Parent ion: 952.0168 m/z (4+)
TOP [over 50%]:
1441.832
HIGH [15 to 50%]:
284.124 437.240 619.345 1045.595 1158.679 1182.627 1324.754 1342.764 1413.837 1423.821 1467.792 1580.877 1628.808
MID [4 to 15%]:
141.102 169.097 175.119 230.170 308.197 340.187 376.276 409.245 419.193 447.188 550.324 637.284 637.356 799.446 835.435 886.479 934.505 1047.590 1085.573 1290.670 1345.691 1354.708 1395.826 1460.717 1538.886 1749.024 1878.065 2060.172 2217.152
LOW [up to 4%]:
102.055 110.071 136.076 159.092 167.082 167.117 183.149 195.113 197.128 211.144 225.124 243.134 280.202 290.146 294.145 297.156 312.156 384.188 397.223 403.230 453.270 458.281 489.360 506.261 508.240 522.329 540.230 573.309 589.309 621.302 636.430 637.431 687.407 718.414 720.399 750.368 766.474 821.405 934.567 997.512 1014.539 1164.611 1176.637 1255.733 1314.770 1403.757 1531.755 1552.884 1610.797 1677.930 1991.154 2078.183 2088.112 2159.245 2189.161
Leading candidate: [TMT6plex]-LDDK[TMT6plex]DLPSVPPLELSVPADYPAQSPLWIDR
Certainty: confident
Mods: a TMT 6/10/11-plex tag on the N-terminus and a TMT 6/10/11-plex tag on K4
Calculated monoisotopic mass: 3804.0391 Da
Bonds covered: 25 of 29
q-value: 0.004
Protein's organism: Homo sapiens
Observed mass: 3804.038 Da
Stretches of unproven order: L1-D2, K4-D5, P11-L12, P25-L26
Annotated peaks:
1441.832: b9
1342.764: b8
1628.808: y14
1423.821: b9-H2O
1182.627: y10
1413.837: a9
437.240: PPLE internal
1158.679: b6
1045.595: b5
284.124: PAD internal
1324.754: b8-H2O
1345.691: y11
1878.065: b13
2060.172: b15-H2O
1538.886: b10
175.119: y1
308.197: PPL internal
799.446: y6
886.479: y7
230.170: tag ion
1749.024: b12
550.324: PPLEL internal
169.097: PA internal
1085.573: y9
340.187: PLE internal
447.188: PADY internal
141.102: PA-CO internal
637.356: PPLELS internal
1460.717: y12
297.156: PAQ internal
573.309: b3
1014.539: y8
1314.770: a8
403.230: y3
136.076: immonium Y
1991.154: b14
225.124: LE-H2O internal
211.144: LP internal
1255.733: b7
2078.183: b15
290.146: y2
195.113: PP internal
183.149: LP-CO internal
589.309: y4
453.270: PLEL internal
384.188: PAQS internal
1531.755: y13
1164.611: y10-H2O
1610.797: y14-H2O
159.092: immonium W
197.128: VP internal
458.281: b2
243.134: LE internal
397.223: PLW internal
102.055: immonium E
997.512: y8-NH3
167.117: PP-CO internal
2159.245: b16-H2O

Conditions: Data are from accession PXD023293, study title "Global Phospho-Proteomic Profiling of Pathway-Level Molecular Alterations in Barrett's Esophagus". Sample from Homo sapiens. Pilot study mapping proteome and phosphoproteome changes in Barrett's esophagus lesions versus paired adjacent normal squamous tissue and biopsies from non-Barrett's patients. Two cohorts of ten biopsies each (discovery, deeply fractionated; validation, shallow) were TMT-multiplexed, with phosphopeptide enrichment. Sample conditions: material: esophageal biopsy; multiplexed: Barrett's esophagus, paired adjacent normal and non-Barrett's control biopsies. The peptides come from proteins digested with trypsin. Spectrometer: Q Exactive HF-X. Charge deconvolution was applied to those fragments whose charge was readable.